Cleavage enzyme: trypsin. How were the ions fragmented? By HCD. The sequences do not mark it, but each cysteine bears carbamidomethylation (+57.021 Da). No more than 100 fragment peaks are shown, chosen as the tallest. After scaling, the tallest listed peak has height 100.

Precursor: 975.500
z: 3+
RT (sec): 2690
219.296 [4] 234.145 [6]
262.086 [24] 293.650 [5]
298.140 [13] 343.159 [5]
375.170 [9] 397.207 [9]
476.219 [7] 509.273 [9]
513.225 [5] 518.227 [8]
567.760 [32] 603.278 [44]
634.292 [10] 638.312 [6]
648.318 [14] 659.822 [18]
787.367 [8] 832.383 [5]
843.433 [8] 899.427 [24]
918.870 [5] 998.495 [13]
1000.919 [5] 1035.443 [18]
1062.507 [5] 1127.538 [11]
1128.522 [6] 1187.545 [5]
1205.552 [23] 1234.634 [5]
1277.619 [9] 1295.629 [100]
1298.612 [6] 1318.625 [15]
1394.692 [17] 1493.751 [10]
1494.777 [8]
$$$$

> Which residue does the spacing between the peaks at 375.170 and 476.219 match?
They sit 101.049 apart, and that matches threonine (T) (residue mass 101.048).

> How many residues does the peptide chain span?
It has 29 residues.

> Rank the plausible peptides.
NM(+15.99)ITGTSQADVALLVVPAEVGGFEGAFSK 99%

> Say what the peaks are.
y_2: 234.145
b_2: 262.086
int PAE: 298.140
int EVGG: 343.159
b_3: 375.170
int VPAE: 397.207
b_4: 476.219
y_5: 509.273
b_6: 634.292
y_6: 638.312
y_13(2+): 648.318
y_9: 899.427
y_10: 998.495
b_10: 1035.443
y_11: 1127.538
b_12-18: 1187.545
b_12: 1205.552
y_13-18: 1277.619
y_13: 1295.629
b_13: 1318.625
y_14: 1394.692

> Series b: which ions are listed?
b2, b3, b4, b6, b10, b12 and b13.

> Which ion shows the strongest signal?
m/z 1295.629 is identified as y_13, representing the last 13 residues (PAEVGGFEGAFSK), charge 1+.

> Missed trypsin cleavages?
No missed sites.

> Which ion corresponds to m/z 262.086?
The peak at m/z 262.086 belongs to b_2, i.e. the first 2 residues (NM), charge 1+.